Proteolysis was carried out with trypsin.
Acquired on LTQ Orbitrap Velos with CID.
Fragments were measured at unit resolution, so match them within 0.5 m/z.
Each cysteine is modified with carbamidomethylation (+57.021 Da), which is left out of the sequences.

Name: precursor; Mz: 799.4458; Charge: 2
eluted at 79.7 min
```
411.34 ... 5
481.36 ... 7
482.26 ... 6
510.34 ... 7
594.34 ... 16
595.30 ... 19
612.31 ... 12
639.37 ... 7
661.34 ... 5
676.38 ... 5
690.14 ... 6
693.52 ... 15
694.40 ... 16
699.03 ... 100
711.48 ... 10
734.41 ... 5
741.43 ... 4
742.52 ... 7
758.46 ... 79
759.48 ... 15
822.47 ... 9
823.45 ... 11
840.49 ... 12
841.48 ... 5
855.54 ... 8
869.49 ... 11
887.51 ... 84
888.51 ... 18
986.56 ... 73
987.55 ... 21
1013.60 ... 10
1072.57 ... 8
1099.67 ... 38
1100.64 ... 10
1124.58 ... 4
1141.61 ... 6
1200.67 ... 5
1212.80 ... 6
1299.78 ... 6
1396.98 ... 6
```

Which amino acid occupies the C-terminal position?
K = lysine.

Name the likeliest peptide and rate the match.
NSPSLLVEPSLLNSK
ID confidence: almost certain
Next best: nothing close

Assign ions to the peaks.
481.36 [b5-H2O]; 594.34 [b6-H2O]; 595.30 [b6-NH3]; 612.31 [b6]; 661.34 [y6]; 693.52 [b7-H2O]; 694.40 [b7-NH3]; 699.03 [y13²⁺]; 711.48 [b7]; 741.43 [y7-NH3]; 742.52 [y14²⁺]; 758.46 [y7]; 759.48 [y7 isotope]; 822.47 [b8-H2O]; 823.45 [b8-NH3]; 840.49 [b8]; 841.48 [b8 isotope]; 869.49 [y8-H2O]; 887.51 [y8]; 888.51 [y8 isotope]; 986.56 [y9]; 987.55 [y9 isotope]; 1099.67 [y10]; 1100.64 [y10 isotope]; 1212.80 [y11]; 1299.78 [y12]

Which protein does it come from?
Membrane protein P80 (mhp363, Q600U1, Mesomycoplasma hyopneumoniae), residues 464 to 478.

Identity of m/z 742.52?
The ion y14²⁺ accounts for m/z 742.52: the last 14 residues (SPSLLVEPSLLNSK), charge 2+.

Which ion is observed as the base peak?
m/z 699.03 is assigned as y13²⁺, that is, the last 13 residues (PSLLVEPSLLNSK), charge 2+.

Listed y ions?
y6, y7, y8, y9, y10, y11, y12, y13 and y14.